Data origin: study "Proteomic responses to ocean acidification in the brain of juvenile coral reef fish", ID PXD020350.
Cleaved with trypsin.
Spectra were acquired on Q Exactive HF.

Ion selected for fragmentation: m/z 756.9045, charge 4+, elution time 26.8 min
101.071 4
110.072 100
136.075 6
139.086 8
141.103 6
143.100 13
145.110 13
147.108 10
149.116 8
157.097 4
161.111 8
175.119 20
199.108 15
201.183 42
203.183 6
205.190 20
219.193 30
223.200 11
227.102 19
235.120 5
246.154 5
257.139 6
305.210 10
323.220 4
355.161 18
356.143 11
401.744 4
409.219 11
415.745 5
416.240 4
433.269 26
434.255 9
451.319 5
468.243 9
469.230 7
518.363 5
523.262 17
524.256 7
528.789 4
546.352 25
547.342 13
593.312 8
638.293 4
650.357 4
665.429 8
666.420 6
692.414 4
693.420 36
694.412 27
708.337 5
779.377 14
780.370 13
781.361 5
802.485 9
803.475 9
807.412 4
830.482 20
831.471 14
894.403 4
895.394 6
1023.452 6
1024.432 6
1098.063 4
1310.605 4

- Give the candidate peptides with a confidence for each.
  (itraq8)-QLFHPEQ(deam)LITGK(itraq8)EDAANNYAR
Est. probability: 0.95
Competing matches: none

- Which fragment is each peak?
  101.071 [imm(Q)], 110.072 [imm(H)], 136.075 [imm(Y)], 175.119 [y1], 199.108 [internal PE-28], 227.102 [internal PE], 235.120 [internal HP], 246.154 [y2], 305.210 [whole tag], 356.143 [internal PEQ(deam)], 409.219 [y3], 415.745 [b4(2+)], 433.269 [b1], 469.230 [internal PEQ(deam)L], 518.363 [a2], 523.262 [y4], 528.789 [b6(2+)], 546.352 [b2], 593.312 [b7(2+)], 665.429 [a3], 693.420 [b3], 708.337 [y6], 779.377 [y7], 802.485 [a4], 807.412 [y12(2+)], 830.482 [b4], 894.403 [y8], 1023.452 [y9], 1098.063 [y17(2+)]